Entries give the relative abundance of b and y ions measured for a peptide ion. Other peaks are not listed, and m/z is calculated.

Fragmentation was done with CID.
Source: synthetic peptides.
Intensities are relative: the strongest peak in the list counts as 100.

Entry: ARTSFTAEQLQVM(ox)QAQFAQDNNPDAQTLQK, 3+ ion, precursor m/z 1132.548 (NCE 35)
• 900.4785 = 100% = y8
• 1248.5823 = 64% = b22++
• 1105.5636 = 54% = b10
• 1243.5913 = 46% = y11
• 1332.6907 = 38% = b12
• 1077.0259 = 37% = b19++
• 1014.5214 = 34% = y9
• 1442.6870 = 34% = y13
• 1454.1699 = 32% = b26++
• 1032.4762 = 31% = y18++
• 1233.6222 = 30% = b11
• 1371.6499 = 30% = y12
• 1354.6221 = 28% = b24++
• 977.4780 = 23% = b17++
• 1589.7554 = 23% = y14
• 688.3988 = 21% = y6
• 1625.2651 = 21% = b29++
• 992.4796 = 20% = b9
• 839.9145 = 18% = b15++
• 903.9438 = 18% = b16++
• 1561.2358 = 18% = b28++
• 489.3031 = 16% = y4
• 864.4210 = 16% = b8
• 894.9292 = 15% = y16++
• 1012.9966 = 15% = b18++
• 1191.5608 = 14% = b21++
• 1479.7261 = 13% = b13
• 1082.0104 = 12% = y19++
• 617.3617 = 11% = y5
• 859.4106 = 11% = y15++
• 1678.8218 = 11% = b15
• 804.3959 = 10% = b14++
• 795.3813 = 9% = y14++
• 1504.6937 = 9% = b27++
• 1607.7847 = 9% = b14
• 1390.1406 = 8% = b25++
• 735.3784 = 7% = b7
• 1202.5817 = 7% = y21++
• 1717.8140 = 7% = y15
• 1806.8802 = 7% = b16
• 803.4258 = 6% = y7
• 1266.6110 = 6% = y22++
• 1297.1086 = 6% = b23++
• 1584.7488 = 6% = y28++
• 1788.8511 = 6% = y16
• 664.3413 = 5% = b6
• 958.9585 = 5% = y17++
• 686.3286 = 4% = y12++
• 1953.9487 = 4% = b17
• 388.2554 = 3% = y3
• 563.2936 = 3% = b5
• 721.8472 = 3% = y13++
• 740.3666 = 3% = b13++
• 1331.1323 = 3% = y23++
• 1417.1747 = 3% = y25++
• 564.7858 = 2% = y10++
• 1366.6509 = 2% = y24++
• 1534.2250 = 2% = y27++
• 1916.9097 = 2% = y17
• 450.7429 = 1% = y8++
• 553.2855 = 1% = b10++
• 622.2993 = 1% = y11++
• 1146.0397 = 1% = y20++
• 1662.7993 = 1% = y29++

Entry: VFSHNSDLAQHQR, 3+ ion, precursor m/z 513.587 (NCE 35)
• 646.8082 = 100% = y11++
• 376.7117 = 39% = y6++
• 440.2365 = 16% = y3
• 720.3423 = 15% = y12++
• 787.3369 = 15% = b7
• 603.2921 = 14% = y10++
• 534.7627 = 12% = y9++
• 568.2950 = 11% = y4
• 639.3322 = 10% = y5
• 303.1775 = 8% = y2
• 477.7412 = 8% = y8++
• 247.1441 = 6% = b2
• 320.1697 = 5% = y5++
• 450.7141 = 4% = b8++
• 486.2327 = 4% = b9++
• 900.4210 = 4% = b8
• 220.6219 = 3% = y3++
• 434.2252 = 3% = y7++
• 618.7914 = 3% = b11++
• 682.8207 = 3% = b12++
• 175.1190 = 2% = y1
• 284.6512 = 2% = y4++
• 334.1761 = 2% = b3
• 471.2350 = 2% = b4
• 550.2620 = 2% = b10++
• 752.4162 = 2% = y6
• 954.4752 = 2% = y8
• 971.4581 = 2% = b9
• 1068.5181 = 2% = y9
• 1099.5167 = 2% = b10
• 585.2780 = 1% = b5

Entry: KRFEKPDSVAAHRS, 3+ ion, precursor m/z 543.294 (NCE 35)
• 470.2470 = 100% = y4
• 689.4093 = 73% = b5
• 727.3846 = 68% = y7
• 451.2481 = 67% = b7++
• 399.2099 = 32% = y3
• 534.2833 = 32% = y10++
• 640.3525 = 32% = y6
• 494.7642 = 29% = b8++
• 761.9155 = 28% = b13++
• 615.3355 = 27% = b11++
• 579.8170 = 26% = b10++
• 561.3143 = 25% = b4
• 393.7347 = 18% = b6++
• 672.3387 = 17% = y12++
• 364.1959 = 13% = y7++
• 683.8649 = 12% = b12++
• 901.4890 = 12% = b7
• 842.4115 = 11% = y8
• 262.1510 = 9% = y2
• 750.3893 = 9% = y13++
• 939.4643 = 9% = y9
• 345.2083 = 8% = b5++
• 285.2033 = 5% = b2
• 271.1457 = 4% = y5++
• 598.8046 = 4% = y11++
• 421.7094 = 3% = y8++
• 432.2718 = 3% = b3
• 786.4621 = 3% = b6
• 200.1086 = 2% = y3++
• 216.6395 = 2% = b3++
• 235.6271 = 2% = y4++
• 281.1608 = 2% = b4++
• 320.6799 = 1% = y6++
• 544.2984 = 1% = b9++
• 988.5211 = 1% = b8

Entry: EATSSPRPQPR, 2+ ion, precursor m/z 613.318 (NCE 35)
• 548.7965 = 100% = y10++
• 497.2831 = 47% = y4
• 729.3526 = 19% = b7
• 954.4639 = 15% = b9
• 375.7221 = 9% = y6++
• 462.7541 = 9% = y8++
• 272.1717 = 8% = y2
• 419.2381 = 8% = y7++
• 1051.5167 = 8% = b10
• 513.2780 = 6% = y9++
• 573.2515 = 2% = b6
• 750.4370 = 2% = y6